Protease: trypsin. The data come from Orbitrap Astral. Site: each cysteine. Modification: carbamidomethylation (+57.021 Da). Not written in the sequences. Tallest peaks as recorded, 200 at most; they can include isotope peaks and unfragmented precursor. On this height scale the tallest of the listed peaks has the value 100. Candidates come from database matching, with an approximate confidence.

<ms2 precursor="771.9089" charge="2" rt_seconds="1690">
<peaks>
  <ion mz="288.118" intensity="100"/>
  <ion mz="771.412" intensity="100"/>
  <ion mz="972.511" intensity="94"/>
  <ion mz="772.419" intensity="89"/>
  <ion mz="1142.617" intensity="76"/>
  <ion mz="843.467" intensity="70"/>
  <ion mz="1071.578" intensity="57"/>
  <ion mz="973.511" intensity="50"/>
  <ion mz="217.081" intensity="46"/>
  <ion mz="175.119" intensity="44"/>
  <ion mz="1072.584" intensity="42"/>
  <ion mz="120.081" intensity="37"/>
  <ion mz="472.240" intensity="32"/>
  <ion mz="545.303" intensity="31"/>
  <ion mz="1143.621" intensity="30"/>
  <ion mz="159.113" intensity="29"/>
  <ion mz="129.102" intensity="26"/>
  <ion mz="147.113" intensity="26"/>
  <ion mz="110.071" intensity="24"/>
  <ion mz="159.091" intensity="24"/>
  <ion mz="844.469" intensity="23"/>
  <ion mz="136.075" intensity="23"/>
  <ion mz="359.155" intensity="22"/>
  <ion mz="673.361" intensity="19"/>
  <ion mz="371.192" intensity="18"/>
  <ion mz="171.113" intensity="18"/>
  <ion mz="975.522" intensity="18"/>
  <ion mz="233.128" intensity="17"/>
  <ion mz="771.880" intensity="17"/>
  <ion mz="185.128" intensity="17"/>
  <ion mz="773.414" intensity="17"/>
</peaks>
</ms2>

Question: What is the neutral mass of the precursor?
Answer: Mass (neutral) 1541.803 Da, computed as (m/z − 1.00728) × 2.

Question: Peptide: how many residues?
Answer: Residue count: 15.

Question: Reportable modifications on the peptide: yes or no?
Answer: None to report.

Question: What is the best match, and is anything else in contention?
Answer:
#1 TDALAVEGLQAAIDR - near certain

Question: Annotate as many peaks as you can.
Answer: int AV at 171.113, y1 at 175.119, int AL at 185.128, b2 at 217.081, b3 at 288.118, int DALA at 371.192, b5 at 472.240, y5 at 545.303, y6 at 673.361, y8 at 843.467, y8 iso1 at 844.469, y9 at 972.511, y9 iso1 at 973.511, y10 at 1071.578, y10 iso1 at 1072.584, y11 at 1142.617, y11 iso1 at 1143.621

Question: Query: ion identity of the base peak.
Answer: The signal at m/z 288.118 is annotated b3: the first 3 residues (TDA), charge 1+.